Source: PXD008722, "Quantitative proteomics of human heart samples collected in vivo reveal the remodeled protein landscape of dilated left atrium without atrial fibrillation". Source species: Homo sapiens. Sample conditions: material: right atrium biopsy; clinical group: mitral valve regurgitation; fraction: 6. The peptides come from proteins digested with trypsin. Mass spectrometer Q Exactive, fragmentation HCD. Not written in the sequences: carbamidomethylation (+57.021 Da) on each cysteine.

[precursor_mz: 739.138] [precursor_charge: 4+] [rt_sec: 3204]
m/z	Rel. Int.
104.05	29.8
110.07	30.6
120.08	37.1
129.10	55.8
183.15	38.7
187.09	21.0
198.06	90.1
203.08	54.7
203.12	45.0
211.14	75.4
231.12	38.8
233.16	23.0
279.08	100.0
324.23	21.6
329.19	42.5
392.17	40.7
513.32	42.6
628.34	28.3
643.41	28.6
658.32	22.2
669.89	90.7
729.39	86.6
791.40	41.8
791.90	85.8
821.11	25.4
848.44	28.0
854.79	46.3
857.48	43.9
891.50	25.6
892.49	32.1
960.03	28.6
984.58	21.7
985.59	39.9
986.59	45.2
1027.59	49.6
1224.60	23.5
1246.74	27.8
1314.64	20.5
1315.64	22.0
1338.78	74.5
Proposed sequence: M[Oxidation]MITSQDVLHSWAVPTLGLKTDAIPGR - 50% or MM[Oxidation]ITSQDVLHSWAVPTLGLKTDAIPGR - 40%
The site of the modification is ambiguous.
What each peak is (best match): y3 at 329.19; y5 at 513.32; y6 at 628.34; y7 at 729.39; y8 at 857.48; y10 at 1027.59; y13 at 1338.78; y13²⁺ at 669.89; y17²⁺ at 891.50; y18²⁺ at 960.03; y23³⁺ at 821.11; y24³⁺ at 854.79; y25³⁺ at 892.49; b2 at 279.08; b3 at 392.17; internal-IP-CO at 183.15; internal-IP at 211.14; Imm-M at 104.05; Imm-H at 110.07